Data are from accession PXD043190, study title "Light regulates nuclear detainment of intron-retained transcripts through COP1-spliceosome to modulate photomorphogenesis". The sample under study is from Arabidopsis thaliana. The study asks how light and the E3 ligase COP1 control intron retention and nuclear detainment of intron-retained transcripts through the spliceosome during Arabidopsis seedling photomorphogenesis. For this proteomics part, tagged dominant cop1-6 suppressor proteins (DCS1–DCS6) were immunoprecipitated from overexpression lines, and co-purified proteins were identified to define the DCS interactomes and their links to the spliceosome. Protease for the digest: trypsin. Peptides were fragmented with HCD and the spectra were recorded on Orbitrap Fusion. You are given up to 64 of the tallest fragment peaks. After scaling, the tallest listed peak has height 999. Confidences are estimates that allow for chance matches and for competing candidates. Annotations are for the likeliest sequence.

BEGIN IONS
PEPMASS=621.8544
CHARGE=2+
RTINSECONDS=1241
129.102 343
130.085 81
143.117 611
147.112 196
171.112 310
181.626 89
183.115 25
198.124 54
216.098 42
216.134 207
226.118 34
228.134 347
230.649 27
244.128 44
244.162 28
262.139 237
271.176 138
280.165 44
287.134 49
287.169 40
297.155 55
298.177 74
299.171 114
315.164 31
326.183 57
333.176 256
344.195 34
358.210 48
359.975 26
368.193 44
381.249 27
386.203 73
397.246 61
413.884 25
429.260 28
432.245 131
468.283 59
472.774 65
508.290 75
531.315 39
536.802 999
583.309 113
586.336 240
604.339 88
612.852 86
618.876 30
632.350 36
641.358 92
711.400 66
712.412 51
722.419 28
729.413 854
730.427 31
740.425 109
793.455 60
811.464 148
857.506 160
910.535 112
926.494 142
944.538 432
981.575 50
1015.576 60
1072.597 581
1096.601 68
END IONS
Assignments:
- y1 +K, 147.112
- y2 +D, 262.139
- y3 +A, 333.176
- y4 +V, 432.245
- y5 +V, 531.315
- y7 +PT, 729.413
- y8 +K, 857.506
- y8 2+, 429.260
- y9 +S, 944.538
- y9 2+, 472.774
- y10 +A, 1015.576
- y10 2+, 508.290
- y11 +G, 1072.597
- y11 2+, 536.802
- y12 2+ +V, 586.336
- b2 +AV, 171.112
- b3 +G, 228.134
- b4 +A, 299.171
- b5 +S, 386.203
- b9, 811.464
- b10 +V, 910.535
- b11 +A, 981.575
- b12 +D, 1096.601
- y1-H2O, 129.102
- y1-NH3, 130.085
- y2-H2O, 244.128
- y3-H2O, 315.164
- y7-H2O, 711.400
- b5-H2O, 368.193
- b9-H2O, 793.455
- a2, 143.117
- a4, 271.176
- a5, 358.210
- precursor-H2O 2+, 612.852
- SK-H2O internal, 198.124
- GAS internal, 216.098
- SK internal, 216.134
- PTV-H2O internal, 280.165
- ASK internal, 287.169
- PTV internal, 298.177
- PTVV internal, 397.246
- PTVVA internal, 468.283
- PTVVAD internal, 583.309
Possible sequences:
- AVGASKPTVVADK (99%)
PTMs: none
Chemical formula: C54H95N15O18
Intensity explained: 88%
Cleavages seen: 11 of 12
Precursor neutral mass: 1241.694 Da